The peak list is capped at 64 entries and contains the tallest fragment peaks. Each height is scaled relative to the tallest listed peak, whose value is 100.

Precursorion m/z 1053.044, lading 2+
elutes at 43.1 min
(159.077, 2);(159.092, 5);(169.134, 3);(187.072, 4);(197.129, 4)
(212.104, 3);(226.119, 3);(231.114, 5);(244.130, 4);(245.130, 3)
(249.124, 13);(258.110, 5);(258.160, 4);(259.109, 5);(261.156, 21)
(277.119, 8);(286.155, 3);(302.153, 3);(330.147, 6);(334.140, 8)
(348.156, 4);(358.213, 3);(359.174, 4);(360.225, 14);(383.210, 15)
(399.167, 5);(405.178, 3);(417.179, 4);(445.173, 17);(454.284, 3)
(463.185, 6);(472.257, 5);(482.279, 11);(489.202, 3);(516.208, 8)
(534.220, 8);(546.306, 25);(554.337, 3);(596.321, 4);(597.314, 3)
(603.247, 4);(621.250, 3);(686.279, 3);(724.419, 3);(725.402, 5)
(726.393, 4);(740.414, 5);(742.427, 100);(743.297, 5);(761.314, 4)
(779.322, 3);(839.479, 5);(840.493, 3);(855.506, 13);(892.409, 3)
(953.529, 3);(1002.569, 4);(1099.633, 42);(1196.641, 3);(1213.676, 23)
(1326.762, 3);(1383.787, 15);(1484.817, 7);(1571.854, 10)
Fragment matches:
261.156 y_2
360.225 y_3
546.306 y_4
742.427 y_6
855.506 y_7
1002.569 y_8
1099.633 y_9
1213.676 y_10
1326.762 y_11
1383.787 y_12
1484.817 y_13
1571.854 y_14
277.119 b_2
348.156 b_3
463.185 b_4
534.220 b_5
621.250 b_6
779.322 b_8
892.409 b_9
244.130 y_2-NH3
725.402 y_6-NH3
1196.641 y_10-NH3
259.109 b_2-H2O
330.147 b_3-H2O
445.173 b_4-H2O
516.208 b_5-H2O
603.247 b_6-H2O
761.314 b_8-H2O
249.124 a_2
159.077 int. AS
169.134 int. PV-CO
187.072 int. AD
197.129 int. PV
212.104 int. NP
245.130 int. PF
258.110 int. ADA
258.160 int. VW-CO
286.155 int. VW
334.140 int. FAD
358.213 int. PFL
359.174 int. NPF
383.210 int. PVW
405.178 int. FADA
472.257 int. INPF
482.279 int. PVWV
554.337 int. PFLPV
596.321 int. PVWVN
740.414 int. PFLPVW
159.092 imm. W
Peptide candidates:
#1 EFADASTGINPFLPVWVNK, almost certain, 99%
Mods: none
Theoretical neutral mass: 2104.0629 Da
Explained intensity: 90%
Cleavages seen: 15 of 18
Observed mass: 2104.073 Da
Order not fixed by the main ion series: E1-F2, P14-V15, N18-K19

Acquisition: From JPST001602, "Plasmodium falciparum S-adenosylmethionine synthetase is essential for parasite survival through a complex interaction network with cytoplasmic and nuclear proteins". Sample details: organism: Plasmodium falciparum; strain: NF54; extract: streptavidin pull-down of biotinylated proteins; method: nanoLC-MS/MS Orbitrap Exploris 480 DDA positive mode. Protease for the digest: trypsin. Fragmentation technique: HCD.